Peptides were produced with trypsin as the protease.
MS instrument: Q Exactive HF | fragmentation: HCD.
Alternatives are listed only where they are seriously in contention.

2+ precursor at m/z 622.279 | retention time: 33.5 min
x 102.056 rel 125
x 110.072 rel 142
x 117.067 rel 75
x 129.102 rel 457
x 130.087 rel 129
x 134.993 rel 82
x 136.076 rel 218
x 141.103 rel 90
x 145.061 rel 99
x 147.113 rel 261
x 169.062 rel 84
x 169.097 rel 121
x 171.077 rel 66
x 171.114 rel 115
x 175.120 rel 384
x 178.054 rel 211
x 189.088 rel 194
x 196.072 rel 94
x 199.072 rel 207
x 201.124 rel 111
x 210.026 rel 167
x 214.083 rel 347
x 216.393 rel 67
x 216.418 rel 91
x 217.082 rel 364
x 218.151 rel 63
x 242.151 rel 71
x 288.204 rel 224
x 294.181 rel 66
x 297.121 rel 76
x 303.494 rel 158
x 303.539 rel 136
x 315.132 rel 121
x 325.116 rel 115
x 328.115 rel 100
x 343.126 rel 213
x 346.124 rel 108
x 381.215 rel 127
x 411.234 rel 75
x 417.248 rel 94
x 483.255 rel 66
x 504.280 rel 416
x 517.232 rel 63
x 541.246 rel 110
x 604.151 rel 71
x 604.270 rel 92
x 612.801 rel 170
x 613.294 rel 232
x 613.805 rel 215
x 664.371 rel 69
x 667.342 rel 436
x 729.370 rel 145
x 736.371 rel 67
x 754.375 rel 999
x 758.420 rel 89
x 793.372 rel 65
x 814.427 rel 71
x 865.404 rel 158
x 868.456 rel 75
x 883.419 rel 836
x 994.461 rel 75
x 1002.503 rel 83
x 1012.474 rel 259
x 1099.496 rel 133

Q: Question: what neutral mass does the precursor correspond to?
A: M = (m/z − 1.00728) × 2 = 1242.543 Da.

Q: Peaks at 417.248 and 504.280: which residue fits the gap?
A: The observed gap, 87.032, agrees with the residue mass of serine (S), 87.032.

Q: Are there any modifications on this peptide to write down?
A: No.

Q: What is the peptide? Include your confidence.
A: GSSEESYSELR (prob. 99%)

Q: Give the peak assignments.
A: 102.056 is E immonium | 117.067 is a_2 | 136.076 is Y immonium | 145.061 is b_2 | 175.120 is y_1 | 189.088 is internal-SE-CO | 199.072 is internal-SE-H2O | 214.083 is b_3-H2O | 217.082 is internal-SE | 288.204 is y_2 | 328.115 is internal-SEE-H2O | 343.126 is b_4-H2O | 346.124 is internal-SEE | 417.248 is y_3 | 504.280 is y_4 | 541.246 is y_9-H2O^2 | 667.342 is y_5 | 736.371 is y_6-H2O | 754.375 is y_6 | 865.404 is y_7-H2O | 883.419 is y_7 | 1099.496 is y_9

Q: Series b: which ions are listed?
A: b2.

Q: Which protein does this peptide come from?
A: Probable transcriptional regulatory protein KB449_13585 (KB449_13585, A0ABT6TJH1, Cohnella hashimotonis), residues 73 to 83.

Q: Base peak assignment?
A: The signal at m/z 754.375 corresponds to y_6, namely the last 6 residues (SYSELR), charge 1+.

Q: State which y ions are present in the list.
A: y1, y2, y3, y4, y5, y6, y7 and y9.